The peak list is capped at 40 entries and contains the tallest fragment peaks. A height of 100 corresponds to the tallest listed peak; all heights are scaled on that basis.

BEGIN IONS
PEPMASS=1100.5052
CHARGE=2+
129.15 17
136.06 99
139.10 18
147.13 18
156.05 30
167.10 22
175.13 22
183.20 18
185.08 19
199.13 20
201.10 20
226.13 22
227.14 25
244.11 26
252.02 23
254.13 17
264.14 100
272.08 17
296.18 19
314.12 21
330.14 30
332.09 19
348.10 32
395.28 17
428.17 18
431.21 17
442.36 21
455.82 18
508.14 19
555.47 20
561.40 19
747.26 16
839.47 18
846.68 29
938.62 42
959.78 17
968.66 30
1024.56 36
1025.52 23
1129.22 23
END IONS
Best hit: unidentified

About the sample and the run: The sample derives from Mus musculus. The instrument used was Orbitrap Fusion Lumos. Fragment masses are of low resolution, good to about 0.5 m/z.